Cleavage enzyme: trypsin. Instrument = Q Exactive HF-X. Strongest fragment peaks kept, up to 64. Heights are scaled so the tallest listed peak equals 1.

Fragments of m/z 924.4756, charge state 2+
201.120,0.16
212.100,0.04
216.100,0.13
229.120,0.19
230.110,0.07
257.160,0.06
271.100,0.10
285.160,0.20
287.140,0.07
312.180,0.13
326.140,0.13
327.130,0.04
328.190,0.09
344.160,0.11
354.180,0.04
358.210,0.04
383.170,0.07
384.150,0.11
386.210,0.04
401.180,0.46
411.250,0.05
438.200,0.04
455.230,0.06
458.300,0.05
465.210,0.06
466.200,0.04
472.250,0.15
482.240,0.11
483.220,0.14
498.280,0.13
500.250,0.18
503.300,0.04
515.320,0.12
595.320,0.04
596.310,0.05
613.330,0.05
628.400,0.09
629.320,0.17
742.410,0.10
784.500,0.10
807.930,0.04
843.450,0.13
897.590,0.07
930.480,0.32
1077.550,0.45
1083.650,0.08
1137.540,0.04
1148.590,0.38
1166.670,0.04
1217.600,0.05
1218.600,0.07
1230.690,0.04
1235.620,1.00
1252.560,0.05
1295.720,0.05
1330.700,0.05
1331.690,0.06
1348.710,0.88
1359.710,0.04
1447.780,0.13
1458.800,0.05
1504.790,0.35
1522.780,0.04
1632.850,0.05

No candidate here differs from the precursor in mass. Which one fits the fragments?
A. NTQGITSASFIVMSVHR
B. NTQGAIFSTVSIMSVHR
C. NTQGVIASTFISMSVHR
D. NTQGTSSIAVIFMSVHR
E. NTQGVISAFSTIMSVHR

Final answer: E, NTQGVISAFSTIMSVHR.

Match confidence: firm
Annotated peaks: y11 = 1235.620, y12 = 1348.710, b4 = 401.180, y9 = 1077.550, y10 = 1148.590, y14 = 1504.790, y8 = 930.480, b5 = 500.250, y5 = 629.320, a5 = 472.250, b5-NH3 = 483.220, y4 = 498.280, y2 = 312.180, b2 = 216.100, b3-H2O = 326.140, y7 = 843.450, y13 = 1447.780, b3 = 344.160, b4-NH3 = 384.150, b5-H2O = 482.240, y6 = 742.410, y11-NH3 = 1218.600, b4-H2O = 383.170, y12-NH3 = 1331.690, y12-H2O = 1330.700, y11-H2O = 1217.600, y3 = 411.250, b6-NH3 = 596.310, y15 = 1632.850, b6 = 613.330, b3-NH3 = 327.130, y15-H2O²⁺ = 807.930, b6-H2O = 595.320